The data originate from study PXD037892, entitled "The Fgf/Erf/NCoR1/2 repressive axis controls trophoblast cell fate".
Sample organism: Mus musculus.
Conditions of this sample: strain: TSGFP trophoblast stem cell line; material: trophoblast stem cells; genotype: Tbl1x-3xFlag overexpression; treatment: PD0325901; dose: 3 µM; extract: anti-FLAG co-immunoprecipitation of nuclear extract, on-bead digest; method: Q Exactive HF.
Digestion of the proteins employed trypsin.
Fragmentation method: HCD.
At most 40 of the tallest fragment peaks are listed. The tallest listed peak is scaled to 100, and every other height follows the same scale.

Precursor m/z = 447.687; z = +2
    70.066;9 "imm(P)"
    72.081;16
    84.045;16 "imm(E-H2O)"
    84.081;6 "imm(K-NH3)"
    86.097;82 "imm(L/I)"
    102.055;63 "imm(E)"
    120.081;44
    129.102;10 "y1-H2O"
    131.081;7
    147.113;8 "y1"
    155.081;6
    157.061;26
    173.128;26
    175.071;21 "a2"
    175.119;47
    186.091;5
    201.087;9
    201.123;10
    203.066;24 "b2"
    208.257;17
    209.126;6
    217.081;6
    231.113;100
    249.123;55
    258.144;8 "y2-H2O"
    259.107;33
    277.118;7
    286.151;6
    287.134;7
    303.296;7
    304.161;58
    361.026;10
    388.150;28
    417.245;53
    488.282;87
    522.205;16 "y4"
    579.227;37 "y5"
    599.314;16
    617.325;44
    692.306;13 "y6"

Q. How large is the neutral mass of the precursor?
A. A neutral mass of 893.359 Da follows from (m/z − 1.00728) × 2.

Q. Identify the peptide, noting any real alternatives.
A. SDLGPC[+45.9877]EK
Confidence: firm

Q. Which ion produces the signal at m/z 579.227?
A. What appears at m/z 579.227 is y5, namely the last 5 residues (GPCEK), charge 1+.

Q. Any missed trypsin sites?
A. Missed sites: 0.

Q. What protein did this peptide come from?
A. Luc7-like protein 3 (Luc7l3, Q5SUF2), residues 53 to 60.